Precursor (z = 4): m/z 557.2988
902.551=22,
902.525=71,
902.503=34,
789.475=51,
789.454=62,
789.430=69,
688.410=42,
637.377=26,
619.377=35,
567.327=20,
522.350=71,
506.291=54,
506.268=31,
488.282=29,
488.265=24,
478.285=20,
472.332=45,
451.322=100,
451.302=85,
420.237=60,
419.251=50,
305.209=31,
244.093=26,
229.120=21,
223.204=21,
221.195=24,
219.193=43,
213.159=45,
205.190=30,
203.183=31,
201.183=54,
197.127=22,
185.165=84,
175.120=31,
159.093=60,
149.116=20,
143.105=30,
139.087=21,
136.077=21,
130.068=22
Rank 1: (+304.21)-NSLQDQLDEEIDAK(+304.21) (0.90)
Monoisotopic mass: 2225.1637 Da
Error: +1.1 ppm
Matched intensity: 23%
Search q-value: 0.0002
Neutral mass: 2225.166 Da
Residues the ladder does not order: Q4-I11
Labelled peaks: y1 = 451.322 | y2 = 522.350 | b2 = 506.291 | b1 = 419.251 | b3 = 619.377 | b2-18 = 488.282 | y3 = 637.377 | a2 = 478.285

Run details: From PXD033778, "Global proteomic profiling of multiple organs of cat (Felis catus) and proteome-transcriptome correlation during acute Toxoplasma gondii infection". Organism(s): Felis catus. The sample: time: 7 days post-infection. Peptides were generated by digestion with trypsin. The mass spectrometer used for acquisition was TripleTOF 5600.